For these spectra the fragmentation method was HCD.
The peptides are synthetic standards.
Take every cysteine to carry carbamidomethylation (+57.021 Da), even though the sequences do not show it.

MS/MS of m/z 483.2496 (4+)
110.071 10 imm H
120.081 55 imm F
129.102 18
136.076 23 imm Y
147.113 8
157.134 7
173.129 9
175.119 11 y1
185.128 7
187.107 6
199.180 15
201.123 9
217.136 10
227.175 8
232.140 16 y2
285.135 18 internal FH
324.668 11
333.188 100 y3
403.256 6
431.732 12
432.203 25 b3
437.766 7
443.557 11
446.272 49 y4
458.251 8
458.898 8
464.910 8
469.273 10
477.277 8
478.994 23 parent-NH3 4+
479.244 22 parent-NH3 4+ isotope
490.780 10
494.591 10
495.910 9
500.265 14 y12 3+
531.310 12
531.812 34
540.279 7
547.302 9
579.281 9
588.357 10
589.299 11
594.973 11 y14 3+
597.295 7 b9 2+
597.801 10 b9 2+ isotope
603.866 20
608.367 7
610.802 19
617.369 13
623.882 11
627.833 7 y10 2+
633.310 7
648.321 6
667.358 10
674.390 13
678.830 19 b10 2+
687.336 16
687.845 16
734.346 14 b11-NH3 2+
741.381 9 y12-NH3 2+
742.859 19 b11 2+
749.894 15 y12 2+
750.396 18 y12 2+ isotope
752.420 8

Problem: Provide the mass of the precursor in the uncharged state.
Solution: 1928.969 Da, where the mass equals 4 times (m/z − 1.00728).

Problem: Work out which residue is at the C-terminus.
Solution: That is arginine (R).

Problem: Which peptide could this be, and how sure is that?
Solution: FFHPFNQKFYQITGR
Match confidence: 99%

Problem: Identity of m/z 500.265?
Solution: It is y12 3+ at m/z 500.265: the last 12 residues (PFNQKFYQITGR), charge 3+.

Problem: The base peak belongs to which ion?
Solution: It is y3 at m/z 333.188: the last 3 residues (TGR), charge 1+.

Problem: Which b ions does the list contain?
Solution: b3, b9, b10 and b11.